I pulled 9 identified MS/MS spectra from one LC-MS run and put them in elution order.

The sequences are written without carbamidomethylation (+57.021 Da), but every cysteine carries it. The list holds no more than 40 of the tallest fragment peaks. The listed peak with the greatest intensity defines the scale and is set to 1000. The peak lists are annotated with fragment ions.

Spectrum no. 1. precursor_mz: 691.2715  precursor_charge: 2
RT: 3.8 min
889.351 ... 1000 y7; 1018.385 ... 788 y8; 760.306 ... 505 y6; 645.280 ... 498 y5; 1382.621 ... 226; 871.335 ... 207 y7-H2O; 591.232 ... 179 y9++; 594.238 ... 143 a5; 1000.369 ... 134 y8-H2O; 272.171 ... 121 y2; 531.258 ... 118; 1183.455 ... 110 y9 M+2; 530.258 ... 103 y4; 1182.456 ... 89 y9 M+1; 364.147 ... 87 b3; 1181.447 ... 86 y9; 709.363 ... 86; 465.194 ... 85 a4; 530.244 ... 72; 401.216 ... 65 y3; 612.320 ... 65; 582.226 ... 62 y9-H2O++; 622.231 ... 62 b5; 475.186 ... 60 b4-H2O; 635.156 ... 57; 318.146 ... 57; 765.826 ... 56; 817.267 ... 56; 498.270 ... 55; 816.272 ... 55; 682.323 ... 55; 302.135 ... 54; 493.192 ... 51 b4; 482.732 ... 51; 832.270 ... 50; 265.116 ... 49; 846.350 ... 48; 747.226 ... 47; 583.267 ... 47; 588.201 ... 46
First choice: EAYEEDDEEPR (confidence 0.99)
Mods: none | Chemical formula: C56H80N14O27 | Intensity explained: 77% | Organism: Mus musculus

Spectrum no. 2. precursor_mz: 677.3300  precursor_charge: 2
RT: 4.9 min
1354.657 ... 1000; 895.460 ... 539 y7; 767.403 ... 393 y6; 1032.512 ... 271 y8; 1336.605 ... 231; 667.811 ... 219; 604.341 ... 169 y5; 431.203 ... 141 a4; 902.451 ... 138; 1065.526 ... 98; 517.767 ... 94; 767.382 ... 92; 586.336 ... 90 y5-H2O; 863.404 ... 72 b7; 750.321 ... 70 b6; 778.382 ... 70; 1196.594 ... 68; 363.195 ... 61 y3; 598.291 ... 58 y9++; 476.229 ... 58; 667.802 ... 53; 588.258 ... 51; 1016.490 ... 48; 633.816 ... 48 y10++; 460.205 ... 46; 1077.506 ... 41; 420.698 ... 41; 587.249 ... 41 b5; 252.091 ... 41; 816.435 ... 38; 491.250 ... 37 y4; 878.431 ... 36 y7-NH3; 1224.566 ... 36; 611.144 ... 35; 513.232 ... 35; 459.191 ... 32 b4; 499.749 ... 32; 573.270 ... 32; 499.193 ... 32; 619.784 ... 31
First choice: SAYHQYLQTSR (confidence 0.99)
Mods: none | Chemical formula: C59H88N18O19 | Intensity explained: 44% | Organism: Mus musculus

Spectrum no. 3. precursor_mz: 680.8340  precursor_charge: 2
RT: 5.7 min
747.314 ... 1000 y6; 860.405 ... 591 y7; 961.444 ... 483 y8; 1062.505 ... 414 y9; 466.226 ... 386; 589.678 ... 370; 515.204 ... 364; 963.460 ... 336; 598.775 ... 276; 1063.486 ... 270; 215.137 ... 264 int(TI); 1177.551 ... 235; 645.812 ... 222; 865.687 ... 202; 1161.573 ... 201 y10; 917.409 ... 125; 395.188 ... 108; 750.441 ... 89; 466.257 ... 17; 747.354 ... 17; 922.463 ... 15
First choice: AQVTTIENAEER (confidence 0.90)
Mods: none | Chemical formula: C55H93N17O23 | Intensity explained: 49% | Organism: Mus musculus

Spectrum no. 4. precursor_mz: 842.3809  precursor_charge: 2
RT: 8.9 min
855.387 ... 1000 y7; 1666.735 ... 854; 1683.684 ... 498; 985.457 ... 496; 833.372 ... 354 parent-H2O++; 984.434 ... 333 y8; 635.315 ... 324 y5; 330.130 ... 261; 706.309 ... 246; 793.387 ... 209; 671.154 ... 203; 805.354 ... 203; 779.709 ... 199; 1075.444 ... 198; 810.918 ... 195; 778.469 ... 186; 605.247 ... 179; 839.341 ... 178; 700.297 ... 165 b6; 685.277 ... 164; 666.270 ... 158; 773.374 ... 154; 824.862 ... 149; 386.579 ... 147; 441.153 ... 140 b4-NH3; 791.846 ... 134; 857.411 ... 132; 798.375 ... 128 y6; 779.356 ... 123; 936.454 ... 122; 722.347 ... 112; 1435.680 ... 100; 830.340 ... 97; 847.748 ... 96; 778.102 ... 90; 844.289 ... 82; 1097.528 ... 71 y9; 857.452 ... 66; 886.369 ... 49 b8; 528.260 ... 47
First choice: QEAEELEGYCSQLK (confidence 0.90)
Mods: only the fixed ones | Chemical formula: C70H110N18O28S | Intensity explained: 30% | Organism: Mus musculus

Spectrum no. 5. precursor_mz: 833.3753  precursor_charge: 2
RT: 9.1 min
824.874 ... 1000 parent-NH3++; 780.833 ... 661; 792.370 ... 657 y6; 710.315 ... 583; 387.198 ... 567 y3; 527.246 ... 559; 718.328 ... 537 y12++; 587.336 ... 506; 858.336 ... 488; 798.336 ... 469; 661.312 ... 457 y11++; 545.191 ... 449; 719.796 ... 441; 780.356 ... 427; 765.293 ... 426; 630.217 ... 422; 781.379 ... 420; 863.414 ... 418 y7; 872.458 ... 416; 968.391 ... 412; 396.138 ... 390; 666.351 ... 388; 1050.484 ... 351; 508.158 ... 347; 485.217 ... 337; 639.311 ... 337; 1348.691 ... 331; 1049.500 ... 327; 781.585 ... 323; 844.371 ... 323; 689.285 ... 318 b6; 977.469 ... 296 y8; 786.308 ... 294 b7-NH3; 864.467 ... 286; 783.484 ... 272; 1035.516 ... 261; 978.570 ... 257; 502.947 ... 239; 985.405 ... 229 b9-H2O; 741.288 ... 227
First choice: TENCIANAEYIDPR (confidence 0.90)
Mods: only the fixed ones | Chemical formula: C69H108N20O26S | Intensity explained: 29% | Organism: Mus musculus

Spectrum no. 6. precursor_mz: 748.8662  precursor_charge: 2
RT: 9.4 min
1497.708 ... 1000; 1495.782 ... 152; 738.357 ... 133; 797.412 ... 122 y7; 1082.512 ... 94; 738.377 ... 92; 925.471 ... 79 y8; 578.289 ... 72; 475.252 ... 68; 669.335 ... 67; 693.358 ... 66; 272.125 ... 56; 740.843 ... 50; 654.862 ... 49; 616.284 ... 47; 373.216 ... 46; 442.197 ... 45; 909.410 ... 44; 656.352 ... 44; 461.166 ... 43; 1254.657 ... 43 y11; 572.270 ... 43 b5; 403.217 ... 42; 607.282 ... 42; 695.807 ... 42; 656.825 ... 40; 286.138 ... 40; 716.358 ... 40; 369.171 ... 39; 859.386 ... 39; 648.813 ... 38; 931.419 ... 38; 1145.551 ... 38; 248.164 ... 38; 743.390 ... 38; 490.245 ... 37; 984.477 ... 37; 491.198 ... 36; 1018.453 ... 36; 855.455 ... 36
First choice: NQDTLQGGPYYLK (confidence 0.90)
Mods: none | Chemical formula: C67H101N17O22 | Intensity explained: 9% | Organism: Mus musculus

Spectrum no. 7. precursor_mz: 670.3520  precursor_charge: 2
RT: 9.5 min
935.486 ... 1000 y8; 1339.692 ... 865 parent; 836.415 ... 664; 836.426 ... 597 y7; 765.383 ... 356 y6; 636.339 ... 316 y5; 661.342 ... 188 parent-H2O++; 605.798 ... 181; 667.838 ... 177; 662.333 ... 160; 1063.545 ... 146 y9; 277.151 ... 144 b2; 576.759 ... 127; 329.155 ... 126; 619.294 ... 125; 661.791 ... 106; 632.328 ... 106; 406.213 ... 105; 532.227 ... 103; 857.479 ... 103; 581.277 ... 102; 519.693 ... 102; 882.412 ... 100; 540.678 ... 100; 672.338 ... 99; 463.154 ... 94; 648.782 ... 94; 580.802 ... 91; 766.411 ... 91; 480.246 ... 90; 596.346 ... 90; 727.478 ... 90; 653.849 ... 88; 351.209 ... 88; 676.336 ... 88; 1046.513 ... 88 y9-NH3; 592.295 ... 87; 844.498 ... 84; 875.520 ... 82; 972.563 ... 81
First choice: LYQVAEAVYQR (confidence 0.99)
Mods: none | Chemical formula: C61H94N16O18 | Intensity explained: 49% | Organism: Mus musculus

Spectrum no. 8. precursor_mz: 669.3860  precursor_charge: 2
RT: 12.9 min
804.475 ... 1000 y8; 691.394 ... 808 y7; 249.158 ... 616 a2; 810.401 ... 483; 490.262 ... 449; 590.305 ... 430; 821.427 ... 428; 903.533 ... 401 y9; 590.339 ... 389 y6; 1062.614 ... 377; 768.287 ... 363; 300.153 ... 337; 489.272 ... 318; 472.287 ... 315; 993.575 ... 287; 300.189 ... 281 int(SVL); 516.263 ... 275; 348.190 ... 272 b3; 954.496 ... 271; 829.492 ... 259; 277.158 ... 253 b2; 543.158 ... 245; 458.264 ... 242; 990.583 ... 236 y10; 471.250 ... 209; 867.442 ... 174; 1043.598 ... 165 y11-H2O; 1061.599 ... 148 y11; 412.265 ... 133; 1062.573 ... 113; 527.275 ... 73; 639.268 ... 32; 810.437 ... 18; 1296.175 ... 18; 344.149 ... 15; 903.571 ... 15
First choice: LYASVLTGSLVSK (confidence 0.99)
Mods: none | Chemical formula: C61H104N14O19 | Intensity explained: 44% | Organism: Mus musculus

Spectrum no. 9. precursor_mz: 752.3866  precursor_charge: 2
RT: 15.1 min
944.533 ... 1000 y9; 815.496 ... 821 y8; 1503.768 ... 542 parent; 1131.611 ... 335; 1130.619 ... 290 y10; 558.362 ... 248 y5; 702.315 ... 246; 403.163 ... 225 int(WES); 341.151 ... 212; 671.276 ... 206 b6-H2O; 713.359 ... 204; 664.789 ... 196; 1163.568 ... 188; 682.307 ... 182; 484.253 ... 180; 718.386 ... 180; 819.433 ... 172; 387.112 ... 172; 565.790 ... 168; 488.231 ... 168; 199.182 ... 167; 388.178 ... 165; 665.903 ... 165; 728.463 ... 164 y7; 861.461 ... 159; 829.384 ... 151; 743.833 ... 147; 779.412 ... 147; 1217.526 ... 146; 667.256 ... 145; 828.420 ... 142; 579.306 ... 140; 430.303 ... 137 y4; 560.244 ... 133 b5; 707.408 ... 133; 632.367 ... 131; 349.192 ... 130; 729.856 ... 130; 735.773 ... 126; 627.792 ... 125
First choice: SSAQWESAVQGLLK (confidence 0.90)
Mods: none | Chemical formula: C66H106N18O22 | Intensity explained: 43% | Organism: Mus musculus

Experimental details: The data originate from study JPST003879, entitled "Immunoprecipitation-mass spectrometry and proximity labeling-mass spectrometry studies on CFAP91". Species: Mus musculus. Recorded for this sample: method: nanoLC-MS/MS, timsTOF Pro. The proteins underwent trypsin digestion.